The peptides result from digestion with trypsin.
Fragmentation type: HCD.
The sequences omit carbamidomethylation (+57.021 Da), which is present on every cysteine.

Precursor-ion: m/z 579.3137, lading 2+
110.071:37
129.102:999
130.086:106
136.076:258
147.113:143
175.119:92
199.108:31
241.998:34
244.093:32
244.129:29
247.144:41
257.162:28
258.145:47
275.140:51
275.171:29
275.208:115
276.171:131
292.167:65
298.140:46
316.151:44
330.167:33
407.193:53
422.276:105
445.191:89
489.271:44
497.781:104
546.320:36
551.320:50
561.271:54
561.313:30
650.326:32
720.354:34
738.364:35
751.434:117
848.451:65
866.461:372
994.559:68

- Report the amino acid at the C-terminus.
  Lysine [K].

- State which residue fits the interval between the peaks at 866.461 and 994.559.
  It works out to 128.098, which fits lysine (K) (residue mass 128.095).

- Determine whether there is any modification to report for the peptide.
  No, nothing to report.

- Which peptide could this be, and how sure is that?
  YKDSIEFKK (prob. 0.99)

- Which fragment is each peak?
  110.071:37 ?
129.102:999 y1-18
130.086:106 y1-17
136.076:258 imm Y
147.113:143 y1
175.119:92 ?
199.108:31 ?
241.998:34 ?
244.093:32 ?
244.129:29 int. KD
247.144:41 ?
257.162:28 ?
258.145:47 ?
275.140:51 b2-17
275.171:29 ?
275.208:115 y2
276.171:131 int. FK
292.167:65 b2
298.140:46 int. DSI-18
316.151:44 int. DSI
330.167:33 int. SIE
407.193:53 b3
422.276:105 y3
445.191:89 int. DSIE
489.271:44 y8-17^2+
497.781:104 y8^2+
546.320:36 ?
551.320:50 y4
561.271:54 ?
561.313:30 ?
650.326:32 ?
720.354:34 ?
738.364:35 ?
751.434:117 y6
848.451:65 y7-18
866.461:372 y7
994.559:68 y8

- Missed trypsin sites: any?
  n = 2; after K2 and K8.

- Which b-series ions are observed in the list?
  b2 and b3.